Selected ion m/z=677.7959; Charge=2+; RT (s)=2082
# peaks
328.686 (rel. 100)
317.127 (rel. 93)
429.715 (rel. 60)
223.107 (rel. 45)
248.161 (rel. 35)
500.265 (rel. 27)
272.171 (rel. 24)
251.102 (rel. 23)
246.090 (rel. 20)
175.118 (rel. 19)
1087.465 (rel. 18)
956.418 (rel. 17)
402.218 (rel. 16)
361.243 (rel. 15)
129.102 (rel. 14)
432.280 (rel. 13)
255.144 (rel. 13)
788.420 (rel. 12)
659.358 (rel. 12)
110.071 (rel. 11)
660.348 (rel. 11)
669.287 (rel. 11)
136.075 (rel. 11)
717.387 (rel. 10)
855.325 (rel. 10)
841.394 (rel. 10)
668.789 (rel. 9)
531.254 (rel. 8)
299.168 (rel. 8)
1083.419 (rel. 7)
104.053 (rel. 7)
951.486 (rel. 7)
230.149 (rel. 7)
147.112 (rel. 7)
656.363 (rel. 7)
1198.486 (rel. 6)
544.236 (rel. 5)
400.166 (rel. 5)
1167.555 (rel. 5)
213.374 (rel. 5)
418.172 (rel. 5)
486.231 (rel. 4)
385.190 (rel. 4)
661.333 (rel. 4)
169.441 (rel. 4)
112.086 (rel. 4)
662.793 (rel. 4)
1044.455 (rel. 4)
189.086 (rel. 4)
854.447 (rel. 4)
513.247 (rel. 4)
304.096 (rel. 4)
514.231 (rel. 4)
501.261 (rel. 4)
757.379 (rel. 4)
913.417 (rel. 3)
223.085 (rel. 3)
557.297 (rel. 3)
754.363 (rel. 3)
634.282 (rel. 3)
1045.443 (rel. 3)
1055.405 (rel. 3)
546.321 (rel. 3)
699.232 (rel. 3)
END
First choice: SYMDSDRPMPR (99%)
Modifications: none
Formula: C55H87N17O19S2
Theoretical neutral mass: 1353.5806 Da
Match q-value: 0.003
Precursor neutral mass: 1353.577 Da
Cleavage: one end was not made by the enzyme
Assigned peaks:
y5++ 328.686
y7++ 429.715
a2+ 223.107
y4+ 500.265
y2+ 272.171
b2+ 251.102
y1+ 175.118
y9-NH3+ 1087.465
y8-NH3+ 956.418
y2-NH3+ 255.144
p-NH3++ 669.287
imm. Y 136.075
b7+ 855.325
y7-NH3+ 841.394
p-H2O++ 668.789
b9+ 1083.419
imm. M 104.053
y5+ 656.363
y9-NH3++ 544.236
imm. R-NH3 112.086
y6-NH3+ 754.363
y10++ 634.282
b6+ 699.232

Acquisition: Biological source: Maribacter sp. MAR_2009_72. Sample details: strain: MAR_2009_72 (DSM 29384); material: cells; medium: HaHa_100V with 0.3 g/L casamino acids; treatment: galactose; dose: 2 g/L; time: harvest at OD600 0.25. Peptides were generated by digestion with trypsin. Instrument used: Q Exactive HF. Fragmentation used: HCD.